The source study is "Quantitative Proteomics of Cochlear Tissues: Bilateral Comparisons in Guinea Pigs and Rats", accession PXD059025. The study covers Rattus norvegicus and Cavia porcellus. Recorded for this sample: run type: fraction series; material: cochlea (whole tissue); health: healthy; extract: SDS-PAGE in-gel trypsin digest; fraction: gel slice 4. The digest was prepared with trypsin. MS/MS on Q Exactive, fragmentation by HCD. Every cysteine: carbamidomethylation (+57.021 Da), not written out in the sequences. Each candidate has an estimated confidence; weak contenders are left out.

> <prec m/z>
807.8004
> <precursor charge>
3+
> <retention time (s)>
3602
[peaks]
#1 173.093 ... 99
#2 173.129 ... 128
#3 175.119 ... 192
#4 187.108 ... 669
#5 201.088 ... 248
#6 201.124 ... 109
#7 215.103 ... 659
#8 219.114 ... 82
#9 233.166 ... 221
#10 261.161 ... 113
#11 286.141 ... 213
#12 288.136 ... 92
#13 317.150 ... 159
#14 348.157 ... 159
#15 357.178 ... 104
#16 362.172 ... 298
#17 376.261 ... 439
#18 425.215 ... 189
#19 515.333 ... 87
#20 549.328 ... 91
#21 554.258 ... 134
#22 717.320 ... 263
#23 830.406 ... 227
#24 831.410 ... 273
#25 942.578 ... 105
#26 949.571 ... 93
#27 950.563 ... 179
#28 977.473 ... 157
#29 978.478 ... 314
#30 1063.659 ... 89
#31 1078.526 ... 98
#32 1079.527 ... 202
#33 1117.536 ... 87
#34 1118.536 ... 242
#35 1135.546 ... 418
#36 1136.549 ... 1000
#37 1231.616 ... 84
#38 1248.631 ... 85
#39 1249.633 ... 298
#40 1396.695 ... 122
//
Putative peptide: DVAAIAGGLVDAEALIALKDLLNR
Match probability: 90%
Alternative assignments: n/a
Modified residues: none; Elemental formula: C107H185N29O34; Monoisotopic mass: 2420.3639 Da; Mass error: +6.4 ppm; Explained intensity: 23%; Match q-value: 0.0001; Species: Cavia porcellus; Order taken from the database: D1-V2, I5-I16, A17-D20, L21-N23
Annotated peaks: a2 187.108; b2 215.103; b3 286.141; y1 175.119; y8 942.578; b4 357.178; y4 515.333